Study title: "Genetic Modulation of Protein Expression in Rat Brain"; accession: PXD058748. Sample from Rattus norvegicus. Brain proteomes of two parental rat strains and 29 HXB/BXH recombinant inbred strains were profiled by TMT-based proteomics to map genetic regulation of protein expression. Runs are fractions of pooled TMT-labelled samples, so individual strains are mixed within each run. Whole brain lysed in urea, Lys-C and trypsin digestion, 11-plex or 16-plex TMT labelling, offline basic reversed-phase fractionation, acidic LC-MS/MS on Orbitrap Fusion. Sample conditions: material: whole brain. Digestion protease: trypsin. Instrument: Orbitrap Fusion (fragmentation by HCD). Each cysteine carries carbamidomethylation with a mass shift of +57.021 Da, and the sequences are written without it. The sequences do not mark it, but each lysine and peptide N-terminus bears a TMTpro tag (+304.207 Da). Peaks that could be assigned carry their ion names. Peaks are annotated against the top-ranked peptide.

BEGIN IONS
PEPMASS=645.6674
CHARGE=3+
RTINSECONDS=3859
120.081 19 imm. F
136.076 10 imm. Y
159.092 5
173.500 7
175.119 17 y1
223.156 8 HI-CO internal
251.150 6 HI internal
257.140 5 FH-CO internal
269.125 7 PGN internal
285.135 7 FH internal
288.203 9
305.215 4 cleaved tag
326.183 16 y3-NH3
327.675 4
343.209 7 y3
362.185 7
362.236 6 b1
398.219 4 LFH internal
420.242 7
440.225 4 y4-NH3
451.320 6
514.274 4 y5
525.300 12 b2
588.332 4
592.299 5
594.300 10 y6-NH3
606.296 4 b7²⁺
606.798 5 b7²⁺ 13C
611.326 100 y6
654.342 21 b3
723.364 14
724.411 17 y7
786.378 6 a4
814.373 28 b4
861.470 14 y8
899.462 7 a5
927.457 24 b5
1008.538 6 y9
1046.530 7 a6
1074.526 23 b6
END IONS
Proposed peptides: {"GYECLFHIPGNPAR": "99%"}
Modifications: only the fixed ones
Formula: C81[13C]7H132N22[15N]2O23S
Calculated monoisotopic mass: 1933.9793 Da
Bond coverage: 11 of 13
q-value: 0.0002
From protein: Plexin-A1 (Plxna1, A0A8I6AGW9)
Residues: 840-853
Neutral mass: 1933.980 Da
Residues whose order the peaks leave open: G10-N11, P12-A13